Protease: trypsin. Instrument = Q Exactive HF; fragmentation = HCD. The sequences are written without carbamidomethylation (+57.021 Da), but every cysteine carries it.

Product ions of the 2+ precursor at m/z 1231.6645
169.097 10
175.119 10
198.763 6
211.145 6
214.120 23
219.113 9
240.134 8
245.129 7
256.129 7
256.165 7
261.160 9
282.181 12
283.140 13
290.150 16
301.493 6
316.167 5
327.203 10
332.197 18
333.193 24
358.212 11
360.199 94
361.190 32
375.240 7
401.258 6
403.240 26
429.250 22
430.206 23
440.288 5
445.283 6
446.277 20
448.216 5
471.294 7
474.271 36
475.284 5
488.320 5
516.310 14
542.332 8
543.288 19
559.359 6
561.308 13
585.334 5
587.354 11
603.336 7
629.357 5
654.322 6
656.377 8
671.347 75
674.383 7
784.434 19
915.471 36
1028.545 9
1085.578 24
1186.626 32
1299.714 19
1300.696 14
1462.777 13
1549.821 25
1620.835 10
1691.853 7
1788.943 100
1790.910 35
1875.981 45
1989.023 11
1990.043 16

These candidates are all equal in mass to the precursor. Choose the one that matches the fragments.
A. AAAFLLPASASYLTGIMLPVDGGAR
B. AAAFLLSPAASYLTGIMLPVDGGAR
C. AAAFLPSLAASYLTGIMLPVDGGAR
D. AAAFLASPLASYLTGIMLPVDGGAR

Chosen: B (AAAFLLSPAASYLTGIMLPVDGGAR).

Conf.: 99%
Interpreted peaks: 169.097 int. PA, 175.119 y1, 211.145 int. LP, 214.120 b3, 219.113 int. AF, 240.134 int. PAA, 256.129 int. SPA, 261.160 int. FL, 290.150 int. AAF, 332.197 int. AFL, 333.193 a4, 360.199 y4, 361.190 b4, 445.283 int. AFLL, 446.277 a5, 474.271 b5, 559.359 a6, 587.354 b6, 654.322 y7-NH3, 656.377 b7-H2O, 671.347 y7, 674.383 b7, 784.434 y8, 915.471 y9, 1028.545 y10, 1085.578 y11, 1186.626 y12, 1299.714 y13, 1462.777 y14, 1549.821 y15, 1620.835 y16, 1691.853 y17, 1788.943 y18, 1875.981 y19, 1989.023 y20, 1990.043 y20 M+1